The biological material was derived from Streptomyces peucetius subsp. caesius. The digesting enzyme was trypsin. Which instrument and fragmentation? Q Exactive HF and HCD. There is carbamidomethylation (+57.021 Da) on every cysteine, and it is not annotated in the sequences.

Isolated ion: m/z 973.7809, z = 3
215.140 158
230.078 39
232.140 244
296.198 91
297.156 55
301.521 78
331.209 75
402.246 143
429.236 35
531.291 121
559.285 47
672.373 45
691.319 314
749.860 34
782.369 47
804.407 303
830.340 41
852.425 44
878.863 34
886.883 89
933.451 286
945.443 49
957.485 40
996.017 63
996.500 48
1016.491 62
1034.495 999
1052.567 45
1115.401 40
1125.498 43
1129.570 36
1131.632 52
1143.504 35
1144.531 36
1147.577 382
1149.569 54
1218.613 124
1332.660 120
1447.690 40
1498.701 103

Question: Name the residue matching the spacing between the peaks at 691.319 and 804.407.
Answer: A difference of 113.088 is observed; it matches leucine or isoleucine (L/I), residue mass 113.084.

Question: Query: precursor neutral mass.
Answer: 2918.321 Da, obtained as 3 × (m/z − 1.00728).

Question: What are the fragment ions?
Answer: {"y9+": 1034.50, "y10+": 1147.58, "y6+": 691.32, "y7+": 804.41, "y8+": 933.45, "y2+": 232.14, "b2+": 215.14, "y4+": 402.25, "y11+": 1218.61, "y5+": 531.29, "y12+": 1332.66, "b3-H2O+": 296.20, "b18++": 886.88, "y3+": 331.21, "y9-H2O+": 1016.49, "b9+": 852.43, "b12-H2O+": 1125.50, "y13+": 1447.69, "int(ND)": 230.08, "y10-H2O+": 1129.57, "b12+": 1143.50, "b4+": 429.24}

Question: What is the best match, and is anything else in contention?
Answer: LTVDGTAGHGSM(ox)TNNDNAITELCEAVGR, probability 99%

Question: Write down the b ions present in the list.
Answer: b2, b4, b9, b12 and b18.

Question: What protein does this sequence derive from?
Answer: M20/M25/M40 family metallo-hydrolase (OGH68_07065, A0ABY6I5I4), residues 211 to 238.

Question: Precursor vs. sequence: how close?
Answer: The m/z calculates to 973.7784, so the error is +2.5 ppm.